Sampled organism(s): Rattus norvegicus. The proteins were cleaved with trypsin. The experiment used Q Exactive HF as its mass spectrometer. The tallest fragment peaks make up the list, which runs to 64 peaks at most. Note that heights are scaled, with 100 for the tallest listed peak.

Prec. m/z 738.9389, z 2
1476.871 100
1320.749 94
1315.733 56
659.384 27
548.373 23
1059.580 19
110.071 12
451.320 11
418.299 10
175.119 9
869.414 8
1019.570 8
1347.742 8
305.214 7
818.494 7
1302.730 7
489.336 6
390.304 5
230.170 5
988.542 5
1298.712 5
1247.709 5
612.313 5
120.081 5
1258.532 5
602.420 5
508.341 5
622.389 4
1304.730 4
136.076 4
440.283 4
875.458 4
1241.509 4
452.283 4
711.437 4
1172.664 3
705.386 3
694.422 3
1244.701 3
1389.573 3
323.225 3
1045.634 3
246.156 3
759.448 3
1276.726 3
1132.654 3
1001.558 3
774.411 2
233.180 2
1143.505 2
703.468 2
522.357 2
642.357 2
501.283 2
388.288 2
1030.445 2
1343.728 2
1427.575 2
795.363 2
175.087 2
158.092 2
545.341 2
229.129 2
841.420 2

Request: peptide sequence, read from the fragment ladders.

Precursor (2+) at m/z 738.9389: neutral mass 1475.863 Da.

y series, C-terminal end first, starting from the mass of water plus a proton (19.018):
y1 175.119: +156.101 = R
y2 246.156: +71.037 = A
y 545.341: +299.185 = a gap that this step does not resolve
y 659.384: +114.043 = N
y 774.411: +115.027 = D
y 875.458: +101.047 = T
y 988.542: +113.084 = L/I
y 1059.580: +71.038 = A
Interval from the last y ion to the full peptide (MH+): 417.29 = L/I with the terminal +304.21

From the N-terminus, the b series, with one proton (1.007) as its origin:
b1 418.299: +417.292 = L/I with the terminal +304.21
b2 489.336: +71.037 = A
b3 602.420: +113.084 = L/I
b4 703.468: +101.048 = T
b5 818.494: +115.026 = D
b7 1019.570: +201.076 = tentatively N + S, order unknown
b8 1132.654: +113.084 = L/I
Delta (MH+ - H2O - last b): 326.21 = a gap that this step does not resolve

Given the precursor mass, the b ion at 1019.570 and the y ion at 545.341 break bonds that are 87.03 apart: S
Given the precursor mass, the b ion at 1132.654 and the y ion at 246.156 break bonds that are 99.07 apart: V

(+304.21)-IALTDNSLVAR, calculated mass 1475.863 Da, is the peptide that was matched. The ladders do not distinguish L from I.

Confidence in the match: 0.99
Identified fragments: 158.092 -> y1-NH3, 175.119 -> y1, 229.129 -> y2-NH3, 246.156 -> y2, 305.214 -> whole tag, 390.304 -> a1, 418.299 -> b1, 489.336 -> b2, 545.341 -> y5, 602.420 -> b3, 642.357 -> y6-NH3, 659.384 -> y6, 703.468 -> b4, 774.411 -> y7, 818.494 -> b5, 875.458 -> y8, 988.542 -> y9, 1001.558 -> b7-H2O, 1019.570 -> b7, 1059.580 -> y10, 1132.654 -> b8, 1476.871 -> precursor